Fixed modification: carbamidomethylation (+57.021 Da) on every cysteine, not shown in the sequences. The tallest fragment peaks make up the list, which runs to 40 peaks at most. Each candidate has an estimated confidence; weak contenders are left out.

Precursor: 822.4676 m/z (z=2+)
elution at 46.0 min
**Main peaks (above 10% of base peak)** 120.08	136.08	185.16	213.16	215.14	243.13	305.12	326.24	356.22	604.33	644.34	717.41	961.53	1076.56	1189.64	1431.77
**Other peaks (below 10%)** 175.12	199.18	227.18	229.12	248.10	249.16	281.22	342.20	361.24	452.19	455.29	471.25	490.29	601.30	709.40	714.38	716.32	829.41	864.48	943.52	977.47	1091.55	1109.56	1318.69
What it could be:
* VLLELDPFLNELTK, high, 99%
Molecular formula: C77H126N16O23 | Precursor mass error: +1.5 ppm | Matched intensity: 77% | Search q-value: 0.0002 | Protein: Signal recognition particle 14 kDa protein (LOC112274799, A0A2K1IM36) | Position in protein: 76-89 | Neutral mass: 1642.921 Da | Residues the ladder does not order: V1-L2, L12-K14
Labelled peaks: [(961.53, "y8"), (213.16, "b2"), (185.16, "a2"), (243.13, "internal LE"), (1076.56, "y9"), (1189.64, "y10"), (215.14, "internal LT"), (120.08, "F immonium"), (356.22, "internal LLE"), (604.33, "y5"), (326.24, "b3"), (717.41, "y6"), (1431.77, "y12"), (601.30, "internal PFLNE"), (455.29, "b4"), (1318.69, "y11"), (227.18, "internal LL"), (714.38, "internal PFLNEL"), (943.52, "y8-18"), (471.25, "internal LELD"), (864.48, "y7"), (490.29, "y4"), (199.18, "internal LL-28"), (229.12, "internal LD"), (361.24, "y3")]

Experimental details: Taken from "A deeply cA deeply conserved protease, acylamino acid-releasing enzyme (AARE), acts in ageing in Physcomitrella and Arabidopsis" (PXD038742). The study examines the role of acylamino acid-releasing enzymes (AARE), proteases acting on oxidized proteins, in plant ageing in the moss Physcomitrella and in Arabidopsis. Proteomics here covers immunoprecipitations of Citrine-tagged PpAARE isoforms from Physcomitrella protonema to identify the tagged protein and its interaction partners, including other AARE isoforms. Proteins were proteolysed with trypsin. Spectrometer: Q Exactive.